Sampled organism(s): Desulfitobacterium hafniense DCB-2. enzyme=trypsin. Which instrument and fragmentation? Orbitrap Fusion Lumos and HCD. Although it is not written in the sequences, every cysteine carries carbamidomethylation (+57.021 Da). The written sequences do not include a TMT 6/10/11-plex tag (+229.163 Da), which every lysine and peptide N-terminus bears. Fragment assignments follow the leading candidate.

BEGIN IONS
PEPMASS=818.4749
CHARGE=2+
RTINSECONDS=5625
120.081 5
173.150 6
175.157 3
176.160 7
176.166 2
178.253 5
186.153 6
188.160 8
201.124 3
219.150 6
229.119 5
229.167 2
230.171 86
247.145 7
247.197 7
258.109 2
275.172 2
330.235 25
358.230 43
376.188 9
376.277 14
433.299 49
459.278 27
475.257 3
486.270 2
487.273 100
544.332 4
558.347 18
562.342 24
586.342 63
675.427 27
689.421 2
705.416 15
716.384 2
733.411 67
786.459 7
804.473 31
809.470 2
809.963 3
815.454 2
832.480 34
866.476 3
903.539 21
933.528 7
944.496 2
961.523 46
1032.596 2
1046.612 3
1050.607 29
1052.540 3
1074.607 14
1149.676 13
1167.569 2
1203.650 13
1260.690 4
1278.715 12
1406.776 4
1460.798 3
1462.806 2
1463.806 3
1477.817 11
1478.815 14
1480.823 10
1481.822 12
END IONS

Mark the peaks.
376.277 (y1); 433.299 (y2); 562.342 (y3); 675.427 (y4); 804.473 (y5); 903.539 (y6); 1050.607 (y7); 1149.676 (y8); 1278.715 (y9); 358.230 (b1); 487.273 (b2); 586.342 (b3); 733.411 (b4); 832.480 (b5); 961.523 (b6); 1074.607 (b7); 1203.650 (b8); 544.332 (y3-H2O); 786.459 (y5-H2O); 1032.596 (y7-H2O); 716.384 (b4-NH3); 815.454 (b5-NH3); 944.496 (b6-NH3); 330.235 (a1); 459.278 (a2); 558.347 (a3); 705.416 (a4); 933.528 (a6); 1046.612 (a7); 809.470 (precursor-H2O²⁺); 809.963 (precursor-NH3²⁺); 201.124 (int EV-CO); 219.150 (int VF-CO); 229.119 (int EV); 247.145 (int VF); 376.188 (int EVF); 475.257 (int EVFV); 120.081 (imm F); 230.171 (cleaved tag)

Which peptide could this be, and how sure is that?
QEVFVELEGK
Confidence in the match: near certain

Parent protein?
Anti-sigma factor antagonist (Dhaf_4431, B8FVN4), residues 10 to 19.

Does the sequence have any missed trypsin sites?
None were missed.